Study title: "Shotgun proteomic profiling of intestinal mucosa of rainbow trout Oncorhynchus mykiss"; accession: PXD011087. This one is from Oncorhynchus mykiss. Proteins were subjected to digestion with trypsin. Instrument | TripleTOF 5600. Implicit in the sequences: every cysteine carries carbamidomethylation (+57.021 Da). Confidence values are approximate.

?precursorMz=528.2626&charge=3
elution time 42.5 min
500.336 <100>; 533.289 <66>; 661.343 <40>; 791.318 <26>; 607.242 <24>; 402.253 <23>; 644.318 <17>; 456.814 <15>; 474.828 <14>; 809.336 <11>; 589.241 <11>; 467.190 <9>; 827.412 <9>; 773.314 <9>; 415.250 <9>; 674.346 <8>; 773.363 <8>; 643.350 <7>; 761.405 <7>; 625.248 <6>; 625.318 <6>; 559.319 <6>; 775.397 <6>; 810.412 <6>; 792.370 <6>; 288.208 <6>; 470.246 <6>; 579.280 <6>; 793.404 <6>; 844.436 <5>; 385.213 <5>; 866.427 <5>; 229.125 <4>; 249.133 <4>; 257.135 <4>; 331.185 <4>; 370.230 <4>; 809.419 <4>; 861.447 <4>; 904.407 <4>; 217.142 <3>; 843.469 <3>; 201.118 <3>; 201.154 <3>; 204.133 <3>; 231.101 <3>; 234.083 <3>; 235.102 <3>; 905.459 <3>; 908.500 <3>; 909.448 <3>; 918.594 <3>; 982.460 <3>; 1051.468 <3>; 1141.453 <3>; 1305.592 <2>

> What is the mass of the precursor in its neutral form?
1581.766 Da = 3 × (m/z − 1.00728).

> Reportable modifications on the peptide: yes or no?
Modifications to report: none.

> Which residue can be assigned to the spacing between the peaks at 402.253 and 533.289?
Delta = 131.036; match: methionine (M) (residue mass 131.040).

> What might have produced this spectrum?
EEAHGTPSLQMNLR
Confidence in the match: 99%

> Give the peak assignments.
533.289: y(4)
661.343: y(5)
791.318: b(8)-18
607.242: b(6)-18
402.253: y(3)
644.318: y(5)-17
809.336: b(8)
467.190: b(4)
625.248: b(6)
288.208: y(2)
844.436: y(7)-17
385.213: y(3)-17
861.447: y(7)
904.407: b(9)-18
231.101: a(2)

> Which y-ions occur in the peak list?
y2, y3, y4, y5 and y7.